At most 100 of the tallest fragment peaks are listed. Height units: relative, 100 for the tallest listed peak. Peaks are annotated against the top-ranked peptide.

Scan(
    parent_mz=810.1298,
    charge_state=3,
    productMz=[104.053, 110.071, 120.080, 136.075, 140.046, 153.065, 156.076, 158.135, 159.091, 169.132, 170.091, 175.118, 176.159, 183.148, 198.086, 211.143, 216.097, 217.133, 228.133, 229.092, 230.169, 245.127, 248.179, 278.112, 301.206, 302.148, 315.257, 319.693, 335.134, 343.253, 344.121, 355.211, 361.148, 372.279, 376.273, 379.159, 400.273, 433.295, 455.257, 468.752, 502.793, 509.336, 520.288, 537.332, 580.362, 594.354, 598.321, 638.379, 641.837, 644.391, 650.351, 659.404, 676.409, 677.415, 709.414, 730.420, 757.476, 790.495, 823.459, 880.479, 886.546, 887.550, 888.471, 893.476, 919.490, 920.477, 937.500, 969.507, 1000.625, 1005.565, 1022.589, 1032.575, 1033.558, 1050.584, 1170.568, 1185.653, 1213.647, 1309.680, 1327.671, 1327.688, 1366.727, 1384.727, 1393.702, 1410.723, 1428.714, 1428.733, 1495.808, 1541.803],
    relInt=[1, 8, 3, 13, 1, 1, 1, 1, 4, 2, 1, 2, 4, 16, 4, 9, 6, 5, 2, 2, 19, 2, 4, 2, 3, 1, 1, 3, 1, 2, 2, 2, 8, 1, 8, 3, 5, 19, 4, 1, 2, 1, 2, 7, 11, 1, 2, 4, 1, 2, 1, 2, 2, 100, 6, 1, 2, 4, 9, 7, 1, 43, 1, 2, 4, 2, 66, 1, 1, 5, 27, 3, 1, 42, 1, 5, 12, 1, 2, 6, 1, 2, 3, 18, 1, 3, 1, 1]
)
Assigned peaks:
mz,ion
677.42,y4
937.50,b8
887.55,y6
1050.58,b9
1022.59,a9
433.30,y2
230.17,whole tag
1410.72,b12-H2O
183.15,int IP-CO
136.08,Imm-Y
1213.65,b10
580.36,y3
211.14,int IP
823.46,b6
376.27,y1
110.07,Imm-H
361.15,int YNT-H2O
880.48,b7
537.33,b3
1327.69,b11
216.10,int NT
709.41,b5
400.27,b2
1185.65,a10
217.13,int PF-CO
638.38,b4
198.09,int NT-H2O
919.49,b8-H2O
790.50,y5
120.08,Imm-F
1032.58,b9-H2O
379.16,int YNT
319.69,b4++
1428.73,b12
245.13,int PF
278.11,int YN
355.21,b5++
343.25,b1
659.40,y4-H2O
228.13,int GGI
229.09,int NGG
920.48,b8-NH3
598.32,b10-H2O++
1000.63,y7
315.26,a1
1033.56,b9-NH3
372.28,a2
509.34,a3
1309.68,b11-H2O
302.15,int PFG
Putative peptide: [TMT6plex]-LGHTANGGIYNTIPIPFGK[TMT6plex] 99%
Mods: a TMT 6/10/11-plex tag on the N-terminus and a TMT 6/10/11-plex tag on K19 | Theoretical neutral mass: 2427.3680 Da | Explained intensity: 88% | Backbone bonds with an ion: 18 of 18 | From protein: Uncharacterized protein (NEMVEDRAFT_v1g243536, A7S8C5) | Taxon: Nematostella vectensis | Precursor neutral mass: 2427.368 Da | Order not fixed by the main ion series: none

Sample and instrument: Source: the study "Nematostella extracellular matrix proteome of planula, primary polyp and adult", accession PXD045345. The sample analysed here came from Nematostella vectensis. Recorded for this sample: material: decellularized mesoglea (extracellular matrix). The protease here was trypsin. Which instrument? Q Exactive.